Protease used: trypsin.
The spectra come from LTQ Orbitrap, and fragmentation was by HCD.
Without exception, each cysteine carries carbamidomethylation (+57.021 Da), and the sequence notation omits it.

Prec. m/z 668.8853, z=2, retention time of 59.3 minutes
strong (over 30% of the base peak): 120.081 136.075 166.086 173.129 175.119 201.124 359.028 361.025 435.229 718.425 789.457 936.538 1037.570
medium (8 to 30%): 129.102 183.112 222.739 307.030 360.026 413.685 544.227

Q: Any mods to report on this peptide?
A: None to report.

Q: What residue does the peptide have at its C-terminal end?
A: Arginine, i.e. R.

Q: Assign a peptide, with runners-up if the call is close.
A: SLVTFAGLLPYR (very high)

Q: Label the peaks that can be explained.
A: [(175.12, "y1 +R"), (435.23, "y3 +PY"), (718.43, "y6 +GLL"), (936.54, "y8 +FA"), (1037.57, "y9 +T"), (201.12, "b2 +SL"), (789.46, "b8"), (183.11, "b2-H2O"), (173.13, "a2"), (120.08, "imm F"), (136.08, "imm Y")]

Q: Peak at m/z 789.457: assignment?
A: What appears at m/z 789.457 is b8, namely the first 8 residues (SLVTFAGL), charge 1+.

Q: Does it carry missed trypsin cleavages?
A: There are none.